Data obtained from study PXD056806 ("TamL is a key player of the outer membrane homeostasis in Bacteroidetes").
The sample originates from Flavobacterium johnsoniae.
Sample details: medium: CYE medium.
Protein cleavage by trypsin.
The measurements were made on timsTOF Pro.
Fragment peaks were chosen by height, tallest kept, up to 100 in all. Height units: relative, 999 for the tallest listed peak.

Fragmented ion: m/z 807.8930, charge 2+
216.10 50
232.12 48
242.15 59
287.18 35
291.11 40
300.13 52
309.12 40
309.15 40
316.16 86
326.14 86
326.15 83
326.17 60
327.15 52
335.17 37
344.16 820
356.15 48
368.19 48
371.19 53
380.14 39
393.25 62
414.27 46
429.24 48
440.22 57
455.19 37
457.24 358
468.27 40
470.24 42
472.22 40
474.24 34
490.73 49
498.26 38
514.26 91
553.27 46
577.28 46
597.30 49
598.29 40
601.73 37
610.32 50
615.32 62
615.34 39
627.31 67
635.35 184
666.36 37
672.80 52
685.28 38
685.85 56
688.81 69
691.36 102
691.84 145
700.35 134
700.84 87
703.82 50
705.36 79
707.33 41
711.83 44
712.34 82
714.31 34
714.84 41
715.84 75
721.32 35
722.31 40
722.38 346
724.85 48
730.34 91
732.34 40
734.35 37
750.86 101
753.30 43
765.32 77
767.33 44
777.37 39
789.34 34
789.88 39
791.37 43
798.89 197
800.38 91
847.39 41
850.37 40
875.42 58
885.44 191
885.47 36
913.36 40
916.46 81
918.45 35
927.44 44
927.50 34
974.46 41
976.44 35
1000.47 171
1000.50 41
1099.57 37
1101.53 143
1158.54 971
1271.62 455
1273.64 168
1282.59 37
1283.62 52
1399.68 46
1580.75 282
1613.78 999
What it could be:
1. NTQLGTDYSQNFVK: firm, 99%
Mods: none
Chemical formula: C70H107N19O25
Calculated monoisotopic mass: 1613.7686 Da
Mass error: +1.8 ppm
Backbone bonds with an ion: 10 of 13
Source protein: Outer membrane receptor proteins, mostly Fe transport (SAMN05444388_101457, A0A1M5GKQ4)
Fragment annotation: 393.25 [y3], 635.35 [y5], 722.38 [y6], 885.44 [y7], 1000.47 [y8], 1101.53 [y9], 1158.54 [y10], 1271.62 [y11], 1399.68 [y12], 700.35 [y12^2], 750.86 [y13^2], 216.10 [b2], 344.16 [b3], 457.24 [b4], 514.26 [b5], 615.32 [b6], 730.34 [b7], 705.36 [y6-NH3], 627.31 [y11-H2O^2], 691.84 [y12-NH3^2], 326.15 [b3-H2O], 440.22 [b4-NH3], 597.30 [b6-H2O], 598.29 [b6-NH3], 316.16 [a3], 429.24 [a4], 798.89 [parent-H2O^2], 242.15 [int(QL)]